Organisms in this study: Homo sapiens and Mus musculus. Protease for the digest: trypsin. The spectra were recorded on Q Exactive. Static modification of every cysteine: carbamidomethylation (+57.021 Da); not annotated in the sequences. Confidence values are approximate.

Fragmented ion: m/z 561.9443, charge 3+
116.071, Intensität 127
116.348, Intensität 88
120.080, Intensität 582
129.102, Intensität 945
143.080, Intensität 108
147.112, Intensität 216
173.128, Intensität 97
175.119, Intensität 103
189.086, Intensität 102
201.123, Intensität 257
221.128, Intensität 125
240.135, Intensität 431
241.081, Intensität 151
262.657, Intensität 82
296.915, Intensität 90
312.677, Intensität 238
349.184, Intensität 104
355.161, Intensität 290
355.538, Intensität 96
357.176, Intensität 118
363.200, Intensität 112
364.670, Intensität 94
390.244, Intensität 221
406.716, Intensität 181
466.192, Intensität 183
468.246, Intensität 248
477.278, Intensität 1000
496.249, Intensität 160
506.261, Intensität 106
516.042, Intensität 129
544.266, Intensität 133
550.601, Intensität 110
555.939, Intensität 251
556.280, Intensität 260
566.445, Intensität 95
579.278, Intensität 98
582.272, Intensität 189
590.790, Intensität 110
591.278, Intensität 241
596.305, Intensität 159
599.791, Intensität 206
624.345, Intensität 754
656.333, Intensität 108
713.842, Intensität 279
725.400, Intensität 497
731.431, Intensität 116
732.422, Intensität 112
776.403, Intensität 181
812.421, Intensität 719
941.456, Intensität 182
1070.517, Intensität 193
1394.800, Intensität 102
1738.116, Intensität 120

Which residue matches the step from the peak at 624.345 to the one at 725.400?
The separation is 101.055, consistent with threonine (T) at residue mass 101.048.

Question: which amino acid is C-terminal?
Lysine (K).

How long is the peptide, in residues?
Number of residues: 14.

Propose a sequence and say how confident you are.
1. EKDIQEESTFSSRK	0.99

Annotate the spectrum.
y1 147.112, y3 390.244, y4 477.278, y5 624.345, y5²⁺ 312.677, y6 725.400, y6²⁺ 363.200, y7 812.421, y7²⁺ 406.716, y8 941.456, y9 1070.517, y10²⁺ 599.791, y11²⁺ 656.333, y12²⁺ 713.842, y1-H2O 129.102, y10-NH3²⁺ 591.278, b2-H2O 240.135, b3-H2O 355.161, b4-H2O 468.246, b5-H2O 596.305, p-H2O³⁺ 555.939, ST internal 189.086, DIQ internal 357.176, imm F 120.080

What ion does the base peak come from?
m/z 477.278 represents y4, namely the last 4 residues (SSRK), charge 1+.